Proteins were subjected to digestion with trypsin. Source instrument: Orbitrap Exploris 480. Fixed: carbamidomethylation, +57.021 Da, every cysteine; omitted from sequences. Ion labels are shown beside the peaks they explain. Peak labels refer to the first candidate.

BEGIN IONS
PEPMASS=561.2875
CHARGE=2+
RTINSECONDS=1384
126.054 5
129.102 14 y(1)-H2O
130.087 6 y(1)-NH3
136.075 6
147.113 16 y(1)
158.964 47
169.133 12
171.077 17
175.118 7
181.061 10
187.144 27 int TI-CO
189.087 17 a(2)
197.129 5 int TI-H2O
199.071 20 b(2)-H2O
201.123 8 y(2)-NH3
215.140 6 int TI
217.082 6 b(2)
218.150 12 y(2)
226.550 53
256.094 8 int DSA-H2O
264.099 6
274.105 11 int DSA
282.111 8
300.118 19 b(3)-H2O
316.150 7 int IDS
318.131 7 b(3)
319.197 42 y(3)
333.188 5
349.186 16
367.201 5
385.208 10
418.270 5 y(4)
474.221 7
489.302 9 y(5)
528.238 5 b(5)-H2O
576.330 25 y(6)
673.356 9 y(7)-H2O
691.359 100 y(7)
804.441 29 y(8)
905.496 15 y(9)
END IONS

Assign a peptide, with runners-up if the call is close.
#1 ESTIDSAVTAK (0.99)

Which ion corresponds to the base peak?
The identity of the m/z 691.359 peak is y(7): the last 7 residues (DSAVTAK), charge 1+.